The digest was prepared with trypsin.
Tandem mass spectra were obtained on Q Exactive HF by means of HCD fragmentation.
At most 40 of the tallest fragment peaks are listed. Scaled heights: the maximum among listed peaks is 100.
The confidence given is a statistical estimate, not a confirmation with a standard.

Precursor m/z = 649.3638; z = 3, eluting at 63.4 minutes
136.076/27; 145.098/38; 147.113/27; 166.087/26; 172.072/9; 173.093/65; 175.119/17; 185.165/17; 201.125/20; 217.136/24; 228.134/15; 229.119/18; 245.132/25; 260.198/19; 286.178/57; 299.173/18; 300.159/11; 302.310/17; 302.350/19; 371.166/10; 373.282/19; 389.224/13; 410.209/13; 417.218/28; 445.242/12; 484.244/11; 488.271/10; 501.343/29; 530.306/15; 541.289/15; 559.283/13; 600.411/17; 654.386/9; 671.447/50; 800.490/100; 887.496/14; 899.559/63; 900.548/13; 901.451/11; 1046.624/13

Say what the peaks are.
147.11,y1 +K
260.20,y2 +L
373.28,y3 +L
501.34,y4 +Q
600.41,y5 +V
671.45,y6 +A
800.49,y7 +E
899.56,y8 +V
1046.62,y9 +F
887.50,y17(2+)
173.09,b2 +TA
286.18,b3 +L
417.22,b4 +M
530.31,b5 +I
145.10,a2
389.22,a4
172.07,internal-GN
201.13,internal-VE-28
217.14,internal-LM-28
228.13,internal-VQ
229.12,internal-VE
245.13,internal-LM
299.17,internal-AVQ

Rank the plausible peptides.
TALMIAAGNGFVEAVQLLK
Est. probability: 99%

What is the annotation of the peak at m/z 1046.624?
The peak at m/z 1046.624 is assigned to y9, which represents the last 9 residues (FVEAVQLLK), charge 1+.